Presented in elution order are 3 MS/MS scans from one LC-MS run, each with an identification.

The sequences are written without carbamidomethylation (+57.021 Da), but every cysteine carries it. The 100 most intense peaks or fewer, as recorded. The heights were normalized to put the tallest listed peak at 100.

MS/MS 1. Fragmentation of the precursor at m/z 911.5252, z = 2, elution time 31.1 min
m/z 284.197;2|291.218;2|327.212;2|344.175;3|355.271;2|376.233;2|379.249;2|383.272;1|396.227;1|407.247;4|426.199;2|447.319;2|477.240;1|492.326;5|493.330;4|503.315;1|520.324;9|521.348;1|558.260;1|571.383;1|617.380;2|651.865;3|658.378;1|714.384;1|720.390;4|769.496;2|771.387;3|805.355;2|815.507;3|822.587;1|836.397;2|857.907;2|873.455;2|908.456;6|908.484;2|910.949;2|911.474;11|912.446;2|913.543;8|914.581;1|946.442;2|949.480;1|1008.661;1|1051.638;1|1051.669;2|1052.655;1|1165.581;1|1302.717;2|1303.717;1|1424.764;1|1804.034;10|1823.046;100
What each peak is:
714.384 → y7
908.456 → y9 +HG
1302.717 → y13
651.865 → y13^2
720.390 → y14^2 +H
284.197 → b3 +LLG
383.272 → b4 +V
520.324 → b5 +H
617.380 → b6 +P
815.507 → b8 +VV
914.581 → b9 +V
1051.638 → b10 +H
355.271 → a4
492.326 → a5
1303.717 → y13 13C
Best hit: LLGVHPVVVHGGGPQISR
Probability: 90%
Precursor mass error: -0.8 ppm
Cleavages seen: 8 of 17
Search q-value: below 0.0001
Protein: Acetylglutamate kinase (argB, B8GYF5)
Protein's organism: Caulobacter vibrioides

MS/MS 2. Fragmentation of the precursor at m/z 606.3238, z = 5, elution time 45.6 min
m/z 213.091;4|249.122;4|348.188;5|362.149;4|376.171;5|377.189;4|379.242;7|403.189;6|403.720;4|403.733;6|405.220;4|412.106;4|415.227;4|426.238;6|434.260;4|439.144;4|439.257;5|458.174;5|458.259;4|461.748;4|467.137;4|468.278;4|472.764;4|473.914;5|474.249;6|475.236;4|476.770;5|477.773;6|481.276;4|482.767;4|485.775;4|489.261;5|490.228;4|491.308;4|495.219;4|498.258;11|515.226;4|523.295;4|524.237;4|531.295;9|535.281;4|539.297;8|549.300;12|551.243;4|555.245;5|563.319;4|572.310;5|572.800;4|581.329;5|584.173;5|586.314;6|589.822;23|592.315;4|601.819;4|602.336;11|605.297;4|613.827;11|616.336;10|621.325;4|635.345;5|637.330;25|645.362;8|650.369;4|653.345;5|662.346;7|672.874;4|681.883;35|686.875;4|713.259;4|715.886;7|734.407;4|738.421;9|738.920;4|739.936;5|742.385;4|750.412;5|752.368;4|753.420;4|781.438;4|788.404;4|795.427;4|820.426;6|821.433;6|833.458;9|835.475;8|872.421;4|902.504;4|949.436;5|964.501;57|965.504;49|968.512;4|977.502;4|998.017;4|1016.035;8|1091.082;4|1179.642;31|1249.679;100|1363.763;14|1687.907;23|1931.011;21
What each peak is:
403.720 → y7^2
964.501 → y9 +SA
539.297 → y10^2 +L
589.822 → y11^2 +T
1249.679 → y12 +A
681.883 → y13^2 +L
738.421 → y14^2 +I
1687.907 → y16 +PD
563.319 → y16^3
1931.011 → y18 +EN
637.330 → b7
750.412 → b8 +L
426.238 → b9^2 +T
549.300 → b11^2 +FV
613.827 → b12^2 +E
645.362 → y5-17
474.249 → y9-17^2
616.336 → y12-18^2
672.874 → y13-18^2
835.475 → y16-18^2
833.458 → b9-18
662.346 → b13-17^2
249.122 → internal-TF
348.188 → internal-TFV
439.257 → internal-PDIL
490.228 → internal-FVEN
738.920 → y14^2 13C
965.504 → y9 13C
Best hit: EKGGPPALTFVENPDILATLSASGPHRPR
Probability: 90%
Precursor mass error: -3.7 ppm
Cleavages seen: 13 of 28
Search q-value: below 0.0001
Protein: Coenzyme A biosynthesis bifunctional protein CoaBC (coaBC, A0A0H3CEG5)
Protein's organism: Caulobacter vibrioides

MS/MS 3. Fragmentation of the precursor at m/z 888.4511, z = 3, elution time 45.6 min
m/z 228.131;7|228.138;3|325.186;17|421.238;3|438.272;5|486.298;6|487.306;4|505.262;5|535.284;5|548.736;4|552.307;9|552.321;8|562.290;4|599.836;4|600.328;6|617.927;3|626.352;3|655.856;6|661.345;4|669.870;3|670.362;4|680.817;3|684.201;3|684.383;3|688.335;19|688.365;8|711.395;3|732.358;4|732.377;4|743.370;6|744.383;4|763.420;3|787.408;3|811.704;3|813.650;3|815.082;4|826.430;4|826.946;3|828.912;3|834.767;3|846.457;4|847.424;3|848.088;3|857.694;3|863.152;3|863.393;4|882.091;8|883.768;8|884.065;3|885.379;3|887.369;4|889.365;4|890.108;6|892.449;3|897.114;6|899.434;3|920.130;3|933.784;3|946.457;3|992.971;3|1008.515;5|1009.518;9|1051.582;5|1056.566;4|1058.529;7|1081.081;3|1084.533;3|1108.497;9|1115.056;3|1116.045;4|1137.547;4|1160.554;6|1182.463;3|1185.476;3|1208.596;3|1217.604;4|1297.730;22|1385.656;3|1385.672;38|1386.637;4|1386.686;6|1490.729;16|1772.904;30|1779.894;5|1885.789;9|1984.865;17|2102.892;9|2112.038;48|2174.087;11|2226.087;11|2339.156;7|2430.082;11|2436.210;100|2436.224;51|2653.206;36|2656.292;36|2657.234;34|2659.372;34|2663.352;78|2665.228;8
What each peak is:
562.290 → y5
680.817 → y12^2
2112.038 → y19
2226.087 → y20 +N
2339.156 → y21 +L
2436.224 → y22 +P
228.131 → b2 +IN
325.186 → b3 +P
438.272 → b4 +L
552.321 → b5 +N
892.449 → y16-17^2
421.238 → b4-17
535.284 → b5-17
1116.045 → b20-18^2
2663.352 → parent
Best hit: INPLNPVDLVIDHSVM[Oxidation]VDNFGNPK
Probability: 90%
Precursor mass error: -4.1 ppm
Cleavages seen: 6 of 23
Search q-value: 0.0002
Protein: Aconitate hydratase (acnA, A0A0H3CE29)
Protein's organism: Caulobacter vibrioides

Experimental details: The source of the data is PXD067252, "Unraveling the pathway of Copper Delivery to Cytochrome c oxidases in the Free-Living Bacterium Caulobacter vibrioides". The specimen is from Caulobacter vibrioides NA1000. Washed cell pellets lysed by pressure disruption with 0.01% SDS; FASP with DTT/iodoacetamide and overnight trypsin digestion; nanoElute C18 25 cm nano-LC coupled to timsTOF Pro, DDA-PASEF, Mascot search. Recorded for this sample: strain: NA1000; material: whole cells. Protease: trypsin. Spectra from timsTOF Pro.